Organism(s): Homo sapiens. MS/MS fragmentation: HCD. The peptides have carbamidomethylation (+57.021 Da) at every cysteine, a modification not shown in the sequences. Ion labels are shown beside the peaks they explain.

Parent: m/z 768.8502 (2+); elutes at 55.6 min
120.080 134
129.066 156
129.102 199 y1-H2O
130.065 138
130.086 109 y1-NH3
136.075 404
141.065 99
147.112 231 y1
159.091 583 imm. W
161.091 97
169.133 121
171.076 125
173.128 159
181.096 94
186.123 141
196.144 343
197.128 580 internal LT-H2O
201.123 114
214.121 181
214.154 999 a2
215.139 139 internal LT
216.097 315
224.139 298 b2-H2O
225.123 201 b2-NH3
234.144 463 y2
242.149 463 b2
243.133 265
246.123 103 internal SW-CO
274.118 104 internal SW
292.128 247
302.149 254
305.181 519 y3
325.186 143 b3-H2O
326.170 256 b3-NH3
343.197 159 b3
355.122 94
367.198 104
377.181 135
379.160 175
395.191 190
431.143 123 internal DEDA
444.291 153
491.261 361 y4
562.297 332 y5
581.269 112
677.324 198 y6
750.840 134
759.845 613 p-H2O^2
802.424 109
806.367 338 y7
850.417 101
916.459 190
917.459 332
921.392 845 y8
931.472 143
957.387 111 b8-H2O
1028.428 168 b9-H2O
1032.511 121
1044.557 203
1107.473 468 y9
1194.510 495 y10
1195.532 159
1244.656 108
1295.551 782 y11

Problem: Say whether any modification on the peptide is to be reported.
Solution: No modification to report.

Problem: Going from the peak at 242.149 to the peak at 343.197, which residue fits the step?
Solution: It works out to 101.048, which fits threonine (T) (residue mass 101.048).

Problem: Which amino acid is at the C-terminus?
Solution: Lysine [K].

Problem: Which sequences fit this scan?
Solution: QLTSWDEDAWASK
Confidence: very strong, 99%

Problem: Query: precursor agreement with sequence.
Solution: Calculated m/z: 768.8519; error: -2.2 ppm.

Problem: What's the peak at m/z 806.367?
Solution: The ion observed at m/z 806.367 is y7. It represents the last 7 residues (EDAWASK), charge 1+.

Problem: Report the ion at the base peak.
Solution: The peak at m/z 214.154 is the ion a2, which here means the first 2 residues (QL), charge 1+, minus CO.

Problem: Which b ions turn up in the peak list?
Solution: b2 and b3.